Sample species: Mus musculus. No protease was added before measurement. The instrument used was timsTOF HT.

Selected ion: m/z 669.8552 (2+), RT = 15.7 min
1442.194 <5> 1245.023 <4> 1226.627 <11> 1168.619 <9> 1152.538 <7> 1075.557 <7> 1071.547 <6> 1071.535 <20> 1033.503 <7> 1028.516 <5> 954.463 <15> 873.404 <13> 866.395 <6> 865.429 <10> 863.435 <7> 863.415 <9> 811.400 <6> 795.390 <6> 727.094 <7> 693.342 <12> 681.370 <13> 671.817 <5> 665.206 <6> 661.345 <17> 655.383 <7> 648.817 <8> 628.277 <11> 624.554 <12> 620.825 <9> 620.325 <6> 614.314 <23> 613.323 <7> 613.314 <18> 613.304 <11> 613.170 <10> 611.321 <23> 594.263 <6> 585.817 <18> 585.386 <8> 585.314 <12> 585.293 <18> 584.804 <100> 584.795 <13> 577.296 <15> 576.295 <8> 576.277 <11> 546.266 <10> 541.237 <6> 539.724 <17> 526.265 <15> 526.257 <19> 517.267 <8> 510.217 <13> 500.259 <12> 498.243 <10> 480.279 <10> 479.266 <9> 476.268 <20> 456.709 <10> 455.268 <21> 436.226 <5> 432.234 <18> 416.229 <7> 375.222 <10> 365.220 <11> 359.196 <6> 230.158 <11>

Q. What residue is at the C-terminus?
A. Valine (V)

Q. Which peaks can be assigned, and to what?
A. y3 +KEV (375.222); y4 +T (476.268); y10 (1071.547); y11 +P (1168.619); y11^2+ (584.804); y12^2+ +G (613.314); b4 (365.220); b5 +N (479.266); b9 (863.435); b12^2+ +TKE (611.321); y11-NH3^2+ (576.295); b6-NH3 (576.277); b11-NH3 (1075.557); parent-NH3^2+ (661.345); internal-TKE (359.196); internal-PPNNNG (594.263)

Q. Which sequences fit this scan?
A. IGPPNNNGVTKEV 0.99

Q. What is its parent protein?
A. Pancreatic alpha-amylase 2a5 (Amy2a5, P00688), residues 370 to 382 (shared; other genes: 3).